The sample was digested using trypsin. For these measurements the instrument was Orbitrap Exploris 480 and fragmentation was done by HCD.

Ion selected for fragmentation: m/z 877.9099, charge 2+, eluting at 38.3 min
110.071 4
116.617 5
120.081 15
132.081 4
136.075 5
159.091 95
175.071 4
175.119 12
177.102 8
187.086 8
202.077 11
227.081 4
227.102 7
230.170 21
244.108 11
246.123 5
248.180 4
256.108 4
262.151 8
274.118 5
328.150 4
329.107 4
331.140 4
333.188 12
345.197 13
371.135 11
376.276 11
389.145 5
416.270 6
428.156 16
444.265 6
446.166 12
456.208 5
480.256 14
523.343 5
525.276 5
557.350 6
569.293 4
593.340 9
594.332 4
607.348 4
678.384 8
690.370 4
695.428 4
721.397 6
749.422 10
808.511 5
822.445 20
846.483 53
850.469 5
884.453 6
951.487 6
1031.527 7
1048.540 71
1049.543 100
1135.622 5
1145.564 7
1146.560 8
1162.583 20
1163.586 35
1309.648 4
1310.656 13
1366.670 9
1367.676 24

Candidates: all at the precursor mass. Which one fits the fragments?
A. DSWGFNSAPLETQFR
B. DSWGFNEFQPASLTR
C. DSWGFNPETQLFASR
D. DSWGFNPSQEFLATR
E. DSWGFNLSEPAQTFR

DSWGFNPETQLFASR, labeled C. How many b and y ions match? 7 for A, 7 for B, 14 for C, 9 for D and 7 for E.

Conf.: firm, 99%
Peaks accounted for:
120.081 → imm F
159.091 → imm W
175.071 → a2
175.119 → y1
227.102 → PE internal
244.108 → WG internal
246.123 → SW-CO internal
256.108 → SW-H2O internal
262.151 → y2
274.118 → SW internal
328.150 → PET internal
331.140 → SWG internal
333.188 → y3
371.135 → b3-H2O
389.145 → b3
428.156 → b4-H2O
446.166 → b4
456.208 → PETQ internal
480.256 → y4
569.293 → PETQL internal
593.340 → y5
721.397 → y6
822.445 → y7
951.487 → y8
1048.540 → y9
1145.564 → y10-NH3
1146.560 → y10-NH3 13C
1162.583 → y10
1309.648 → y11
1366.670 → y12